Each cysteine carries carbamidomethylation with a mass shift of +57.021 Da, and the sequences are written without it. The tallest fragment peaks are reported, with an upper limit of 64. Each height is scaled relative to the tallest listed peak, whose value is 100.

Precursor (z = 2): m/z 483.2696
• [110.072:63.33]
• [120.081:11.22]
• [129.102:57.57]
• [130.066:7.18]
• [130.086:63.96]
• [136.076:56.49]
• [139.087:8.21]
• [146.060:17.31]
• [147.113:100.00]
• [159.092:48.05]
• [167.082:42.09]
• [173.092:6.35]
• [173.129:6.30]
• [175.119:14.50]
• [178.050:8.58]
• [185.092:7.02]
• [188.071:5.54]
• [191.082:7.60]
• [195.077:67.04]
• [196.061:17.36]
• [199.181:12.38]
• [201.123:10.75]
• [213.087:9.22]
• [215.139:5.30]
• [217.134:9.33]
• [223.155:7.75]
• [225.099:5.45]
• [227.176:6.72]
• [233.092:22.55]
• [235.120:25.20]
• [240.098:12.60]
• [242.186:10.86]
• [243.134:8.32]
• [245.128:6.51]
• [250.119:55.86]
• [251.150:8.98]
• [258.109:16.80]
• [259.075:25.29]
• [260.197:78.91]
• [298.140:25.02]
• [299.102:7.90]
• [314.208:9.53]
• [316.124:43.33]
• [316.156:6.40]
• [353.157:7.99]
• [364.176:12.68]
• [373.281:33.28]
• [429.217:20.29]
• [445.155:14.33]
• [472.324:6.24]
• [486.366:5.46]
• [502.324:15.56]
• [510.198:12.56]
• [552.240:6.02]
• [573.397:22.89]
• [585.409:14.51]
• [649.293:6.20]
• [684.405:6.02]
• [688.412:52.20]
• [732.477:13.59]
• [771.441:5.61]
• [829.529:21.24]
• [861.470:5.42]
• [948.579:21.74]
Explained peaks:
- y1, 147.113
- y2, 260.197
- y1-NH3, 130.086
- y1-H2O, 129.102
- Imm-Y, 136.076
- a2, 250.119
- y3, 373.281
- y5, 573.397
- y2-H2O, 242.186
- internal SLI, 314.208
- y4, 486.366
Best candidate: NYDSLILK
Estimated probability: 99%
PTMs: none
Monoisotopic mass: 964.5229 Da
Share of listed intensity explained: 37%
Backbone bonds with an ion: 5 of 7
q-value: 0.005
Measured neutral mass: 964.525 Da

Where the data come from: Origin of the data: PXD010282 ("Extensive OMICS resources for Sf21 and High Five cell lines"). Species in the dataset: Spodoptera frugiperda and Trichoplusia ni. Sample details: strain: Sf21; material: cells; extract: tryptic peptides, high pH reversed-phase prefractionated; method: MaxQuant Andromeda peak list, HCD FTMS. The digesting enzyme was trypsin. Peaks come from MaxQuant's processed lists, in which most multiply charged fragments are given as 1+.